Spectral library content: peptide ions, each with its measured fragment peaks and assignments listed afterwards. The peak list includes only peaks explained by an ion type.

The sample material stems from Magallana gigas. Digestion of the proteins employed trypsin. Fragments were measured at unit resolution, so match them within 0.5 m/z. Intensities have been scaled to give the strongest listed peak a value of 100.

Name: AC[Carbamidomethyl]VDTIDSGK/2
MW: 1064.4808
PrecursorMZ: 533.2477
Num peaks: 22
232.0 35 b2
291.3 4 y3
331.2 16 b3
406.3 12 y4
418.2 2 a4
446.2 4 b4
497.8 20 y9++
519.3 9 y5
520.3 3 y5 iso1
524.3 29 precursor-H2O++
547.2 4 b5
620.4 10 y6
621.3 4 y6 iso1
642.3 3 b6-H2O
660.3 2 b6
717.4 2 y7-H2O
735.3 61 y7
736.4 16 y7 iso1
816.5 2 y8-H2O
817.5 2 y8-NH3
834.4 100 y8
835.4 30 y8 iso1
How sure: 99%

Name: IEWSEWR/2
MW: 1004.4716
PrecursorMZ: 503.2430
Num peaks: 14
215.2 16 a2
243.2 26 b2
361.3 7 y2
382.2 6 y5++
429.2 6 b3
490.3 8 y3
494.4 23 precursor-H2O++
516.2 3 b4
577.3 16 y4
578.4 4 y4 iso1
645.4 5 b5
763.4 100 y5
764.4 24 y5 iso1
892.4 4 y6
How sure: 99%